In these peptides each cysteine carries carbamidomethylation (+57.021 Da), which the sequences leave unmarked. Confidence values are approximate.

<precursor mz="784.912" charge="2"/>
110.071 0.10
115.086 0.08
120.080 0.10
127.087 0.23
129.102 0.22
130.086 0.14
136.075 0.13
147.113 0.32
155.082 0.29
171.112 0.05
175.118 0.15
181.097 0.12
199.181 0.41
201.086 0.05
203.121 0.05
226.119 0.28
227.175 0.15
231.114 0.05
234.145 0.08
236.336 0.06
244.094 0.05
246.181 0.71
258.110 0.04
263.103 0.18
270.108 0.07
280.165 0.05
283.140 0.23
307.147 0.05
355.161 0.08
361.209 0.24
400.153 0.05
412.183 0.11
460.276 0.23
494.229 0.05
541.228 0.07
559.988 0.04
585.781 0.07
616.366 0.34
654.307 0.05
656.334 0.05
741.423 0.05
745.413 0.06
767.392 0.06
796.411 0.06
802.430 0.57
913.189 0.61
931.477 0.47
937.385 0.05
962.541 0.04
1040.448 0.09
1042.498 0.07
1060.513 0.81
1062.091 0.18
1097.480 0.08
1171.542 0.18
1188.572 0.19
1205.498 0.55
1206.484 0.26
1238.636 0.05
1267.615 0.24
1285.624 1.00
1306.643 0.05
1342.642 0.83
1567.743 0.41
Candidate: LLGPQEEGEGVVDVK (very high)
Molecular formula: C68H113N17O25; Calculated monoisotopic mass: 1567.8094 Da; Bond coverage: 12 of 14; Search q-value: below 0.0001; Protein match: Peroxisomal membrane protein PEX14 (Pex14, Q642G4); Neutral mass: 1567.809 Da; Order not shown by the fragments: G10-V11
Identified fragments:
mz,ion
1285.624,y12
1342.642,y13
1060.513,y10
246.181,y2
802.430,y8
931.477,y9
199.181,a2
616.366,y6
147.113,y1
155.082,internal GP
226.119,internal PQ
361.209,y3
1267.615,y12-H2O
460.276,y4
127.087,internal GP-CO
283.140,internal GPQ
129.102,y1-H2O
1188.572,y11
1171.542,y11-NH3
227.175,b2
130.086,y1-NH3
412.183,internal GPQE
355.161,internal PQE
585.781,y11-H2O++
1042.498,y10-H2O
541.228,internal PQEEG
745.413,y7
767.392,b7
244.094,internal GEG
171.112,internal LG
258.110,internal QE

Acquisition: The biological material was derived from Rattus norvegicus. enzyme=trypsin. Mass spectrometer: Q Exactive.